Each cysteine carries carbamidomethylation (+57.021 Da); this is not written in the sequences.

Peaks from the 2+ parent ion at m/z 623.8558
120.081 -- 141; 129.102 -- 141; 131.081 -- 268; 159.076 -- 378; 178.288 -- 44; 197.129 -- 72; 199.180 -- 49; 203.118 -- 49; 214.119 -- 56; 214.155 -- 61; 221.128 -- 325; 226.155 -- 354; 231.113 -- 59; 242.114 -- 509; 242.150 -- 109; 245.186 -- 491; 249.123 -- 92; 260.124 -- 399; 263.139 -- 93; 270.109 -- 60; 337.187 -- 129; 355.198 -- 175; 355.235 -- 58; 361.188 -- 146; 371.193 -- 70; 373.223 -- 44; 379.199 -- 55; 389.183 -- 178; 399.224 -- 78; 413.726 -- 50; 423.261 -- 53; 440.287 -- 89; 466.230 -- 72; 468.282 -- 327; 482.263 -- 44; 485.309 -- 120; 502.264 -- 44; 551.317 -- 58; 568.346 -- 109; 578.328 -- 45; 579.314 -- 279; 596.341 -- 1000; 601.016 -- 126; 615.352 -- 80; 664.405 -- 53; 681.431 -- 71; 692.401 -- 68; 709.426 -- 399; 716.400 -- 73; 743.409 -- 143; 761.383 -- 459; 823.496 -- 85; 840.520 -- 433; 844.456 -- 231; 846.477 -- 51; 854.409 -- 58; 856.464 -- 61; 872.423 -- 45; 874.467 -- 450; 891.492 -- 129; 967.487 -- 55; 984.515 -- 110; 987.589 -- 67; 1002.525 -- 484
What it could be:
1) SATFPKEIQLL | 99%
Mods: none | Formula: C58H95N13O17 | Theoretical neutral mass: 1245.6969 Da | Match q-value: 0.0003 | From protein: ATP-dependent RNA helicase laf-1 (laf-1, D0PV95) | Organism: Caenorhabditis elegans | Residues whose order the peaks leave open: S1-A2, P5-E7
Peaks accounted for: 120.081 = imm F, 131.081 = a2, 159.076 = b2, 214.155 = int(IQ-CO), 221.128 = int(TF-CO), 226.155 = int(PK), 231.113 = int(TF-H2O), 242.114 = b3-H2O, 242.150 = int(IQ), 245.186 = y2, 249.123 = int(TF), 260.124 = b3, 337.187 = int(PKE-H2O), 355.198 = int(PKE), 355.235 = y3-H2O, 371.193 = int(EIQ), 373.223 = int(FPK), 389.183 = b4-H2O, 468.282 = int(PKEI), 502.264 = int(FPKE), 596.341 = int(PKEIQ), 709.426 = int(PKEIQL), 761.383 = b7, 823.496 = y7-NH3, 840.520 = y7, 846.477 = a8, 856.464 = b8-H2O, 874.467 = b8, 984.515 = b9-H2O, 987.589 = y8, 1002.525 = b9

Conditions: The biological material was derived from Caenorhabditis elegans. Proteolytic enzyme: chymotrypsin.